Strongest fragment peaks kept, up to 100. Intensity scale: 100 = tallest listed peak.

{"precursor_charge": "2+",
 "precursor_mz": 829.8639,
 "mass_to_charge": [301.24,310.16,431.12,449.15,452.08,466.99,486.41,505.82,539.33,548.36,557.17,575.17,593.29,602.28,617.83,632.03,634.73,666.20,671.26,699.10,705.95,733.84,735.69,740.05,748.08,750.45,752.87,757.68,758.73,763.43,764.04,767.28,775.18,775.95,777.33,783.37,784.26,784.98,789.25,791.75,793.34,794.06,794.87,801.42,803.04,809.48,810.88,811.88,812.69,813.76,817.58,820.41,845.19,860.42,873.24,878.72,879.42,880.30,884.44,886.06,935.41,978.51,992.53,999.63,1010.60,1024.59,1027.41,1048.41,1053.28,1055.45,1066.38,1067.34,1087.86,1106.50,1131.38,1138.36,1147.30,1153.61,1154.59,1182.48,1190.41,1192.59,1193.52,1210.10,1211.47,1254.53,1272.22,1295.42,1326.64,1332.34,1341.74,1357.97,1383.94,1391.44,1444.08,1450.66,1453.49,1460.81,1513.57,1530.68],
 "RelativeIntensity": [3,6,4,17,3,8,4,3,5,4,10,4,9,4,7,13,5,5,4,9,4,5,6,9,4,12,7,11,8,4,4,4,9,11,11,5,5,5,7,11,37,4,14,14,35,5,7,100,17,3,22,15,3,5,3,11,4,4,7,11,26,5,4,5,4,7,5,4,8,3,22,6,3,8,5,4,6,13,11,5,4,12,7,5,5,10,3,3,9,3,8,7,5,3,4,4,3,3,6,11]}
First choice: ETSSTSGMQDSVNTSK (prob. 0.99)
Modifications: none; Chemical formula: C63H107N19O31S; Monoisotopic mass: 1657.7101 Da; Precursor error: +1.9 ppm; Protein's organism: Ceratopteris richardii; Precursor neutral mass: 1657.713 Da
Identified fragments:
ion	m/z
y4	449.15
y5	548.36
b6-H2O	575.17
b6	593.29
y7	750.45
b8-H2O	763.43
y8-H2O	860.42
y9-NH3	992.53
b10	1024.59
y10-H2O	1048.41
y10	1066.38
y10 iso1	1067.34
y11	1153.61
y11 iso1	1154.59
b12-H2O	1192.59
y12	1254.53
y13	1341.74

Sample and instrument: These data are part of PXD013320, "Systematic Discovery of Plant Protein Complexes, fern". Organism of origin: Ceratopteris richardii. Sample conditions: run type: fraction series; material: frond extract; extract: native extract, size exclusion chromatography. The digest was prepared with trypsin. Instrument: Orbitrap Fusion. Fragment m/z values are accurate only to about 0.5.